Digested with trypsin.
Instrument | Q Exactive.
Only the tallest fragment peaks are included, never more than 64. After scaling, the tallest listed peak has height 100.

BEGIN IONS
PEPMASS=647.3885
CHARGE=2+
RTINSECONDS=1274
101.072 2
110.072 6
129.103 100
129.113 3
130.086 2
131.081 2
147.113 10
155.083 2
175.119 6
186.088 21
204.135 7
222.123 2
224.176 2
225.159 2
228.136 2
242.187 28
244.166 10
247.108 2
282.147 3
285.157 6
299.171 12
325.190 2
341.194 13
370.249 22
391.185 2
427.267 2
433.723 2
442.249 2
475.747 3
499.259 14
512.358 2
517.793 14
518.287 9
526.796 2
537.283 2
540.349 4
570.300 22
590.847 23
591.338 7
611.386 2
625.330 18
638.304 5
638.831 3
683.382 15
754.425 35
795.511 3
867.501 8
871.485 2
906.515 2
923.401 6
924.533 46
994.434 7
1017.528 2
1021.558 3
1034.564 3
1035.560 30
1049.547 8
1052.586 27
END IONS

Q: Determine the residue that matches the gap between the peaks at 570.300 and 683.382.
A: For a gap of 113.082, the match is leucine or isoleucine (L/I), with residue mass 113.084.

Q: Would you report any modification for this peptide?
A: None to report.

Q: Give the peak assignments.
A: [(147.113, "y1"), (204.135, "y2"), (341.194, "y3"), (442.249, "y4"), (499.259, "y5"), (570.300, "y6"), (683.382, "y7"), (754.425, "y8"), (867.501, "y9"), (924.533, "y10"), (1052.586, "y11"), (526.796, "y11^2"), (590.847, "y12^2"), (242.187, "b2"), (370.249, "b3"), (427.267, "b4"), (540.349, "b5"), (611.386, "b6"), (795.511, "b8"), (129.103, "y1-H2O"), (130.086, "y1-NH3"), (906.515, "y10-H2O"), (1034.564, "y11-H2O"), (1035.560, "y11-NH3"), (517.793, "y11-H2O^2"), (518.287, "y11-NH3^2"), (224.176, "b2-H2O"), (225.159, "b2-NH3"), (512.358, "a5"), (186.088, "internal QG"), (299.171, "internal QGI"), (101.072, "imm. Q"), (110.072, "imm. H")]

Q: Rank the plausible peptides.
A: LKQGIAIAGTHGK (confidence 0.99)